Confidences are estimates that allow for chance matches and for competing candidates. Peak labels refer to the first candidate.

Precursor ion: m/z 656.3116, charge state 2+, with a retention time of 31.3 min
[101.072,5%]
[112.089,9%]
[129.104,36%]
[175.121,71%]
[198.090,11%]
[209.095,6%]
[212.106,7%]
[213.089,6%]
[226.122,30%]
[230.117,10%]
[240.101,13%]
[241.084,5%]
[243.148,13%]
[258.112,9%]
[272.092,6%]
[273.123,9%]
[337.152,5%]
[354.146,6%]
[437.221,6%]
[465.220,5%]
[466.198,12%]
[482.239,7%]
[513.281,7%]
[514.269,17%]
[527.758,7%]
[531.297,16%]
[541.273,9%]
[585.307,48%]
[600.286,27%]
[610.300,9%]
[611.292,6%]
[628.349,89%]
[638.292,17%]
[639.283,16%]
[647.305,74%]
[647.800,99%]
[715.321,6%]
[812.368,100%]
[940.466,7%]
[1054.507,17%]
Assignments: 175.12 (y1 +R), 437.22 (y3 +FD), 600.29 (y4 +Y), 812.37 (y6 +PD), 940.47 (y7 +K), 1054.51 (y8 +N), 527.76 (y8++), 258.11 (b2 +QE), 273.12 (y2-NH3), 240.10 (b2-H2O), 241.08 (b2-NH3), 354.15 (b3-H2O), 482.24 (b4-H2O), 101.07 (a1), 230.12 (a2), 647.31 (precursor-H2O++), 647.80 (precursor-NH3++), 213.09 (internal PD), 243.15 (internal NK), 112.09 (R-NH3 immonium)
Best hit: QENKPDYFDR
Estimated probability: 0.99
Also possible: n/a
Formula: C57H82N16O20 | Calculated monoisotopic mass: 1310.5891 Da | Share of listed intensity explained: 58% | Backbone bonds with an ion: 6 of 9 | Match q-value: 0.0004 | Species: Carnobacterium maltaromaticum | Order not fixed by the main ion series: Q1-E2, P5-D6, F8-D9

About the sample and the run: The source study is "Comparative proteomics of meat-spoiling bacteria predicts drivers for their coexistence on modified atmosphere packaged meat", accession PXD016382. Conditions of this sample: material: bacterial cells; medium: meat simulation medium; time: exponential growth phase. Proteins were cut into peptides with trypsin. Instrument = Q Exactive HF-X; fragmentation = HCD.